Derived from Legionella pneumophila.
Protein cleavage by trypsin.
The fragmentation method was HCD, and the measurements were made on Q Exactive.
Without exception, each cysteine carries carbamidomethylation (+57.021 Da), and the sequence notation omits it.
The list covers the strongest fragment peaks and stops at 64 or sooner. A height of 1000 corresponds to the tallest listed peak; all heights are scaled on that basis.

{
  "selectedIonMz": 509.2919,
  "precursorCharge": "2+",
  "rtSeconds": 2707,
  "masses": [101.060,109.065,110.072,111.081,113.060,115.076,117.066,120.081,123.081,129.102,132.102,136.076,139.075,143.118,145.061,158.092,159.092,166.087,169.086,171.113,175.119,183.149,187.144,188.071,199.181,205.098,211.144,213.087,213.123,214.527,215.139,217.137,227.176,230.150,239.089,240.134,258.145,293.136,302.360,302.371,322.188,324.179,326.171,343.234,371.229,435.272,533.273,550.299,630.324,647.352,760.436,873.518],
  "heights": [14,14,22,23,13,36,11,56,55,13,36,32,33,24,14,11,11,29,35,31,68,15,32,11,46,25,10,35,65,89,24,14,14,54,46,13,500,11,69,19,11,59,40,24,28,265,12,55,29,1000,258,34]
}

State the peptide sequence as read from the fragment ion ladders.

The precursor ion at m/z 509.2919 carries charge 2+, so its neutral mass is 1016.569 Da.

y-ion series, C-terminus onward, starting at 19.018 (water plus a proton):
y1 175.119: +156.101 = R
y2 322.188: +147.069 = F
y3 435.272: +113.084 = L/I
y4 550.299: +115.027 = D
y5 647.352: +97.053 = P
y6 760.436: +113.084 = L/I
y7 873.518: +113.082 = L/I
Delta mass, final y ion to intact peptide (MH+): 144.06 = perhaps G + S (order unknown)

The b ladder begins at 1.007 (a proton) and is read from the N-terminus:
b2 145.061: +144.054 = perhaps G + S (order unknown)
b3 258.145: +113.084 = L/I
b4 371.229: +113.084 = L/I

These steps get as far as (144.054 Da)LLPDLFR, leaving the gaps open. I and L are not distinguished.

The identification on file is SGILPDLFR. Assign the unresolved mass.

The gap of 144.054 is SG, calculated 144.053.
Its calculated mass is 1016.565 Da, and the precursor gives 1016.569.

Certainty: secure, 99%
Peak assignments: y1 175.119, y2 322.188, y3 435.272, y4 550.299, y5 647.352, y5^2+ 324.179, y6 760.436, y7 873.518, b2 145.061, b3 258.145, b4 371.229, y1-NH3 158.092, y4-NH3 533.273, y5-NH3 630.324, b3-H2O 240.134, a2 117.066, a3 230.150, a4 343.234, GI-CO internal 143.118, GI internal 171.113, LP-CO internal 183.149, IL-CO internal 199.181, LP internal 211.144, PD internal 213.087, IL internal 227.176, LPD internal 326.171, Imm-F 120.081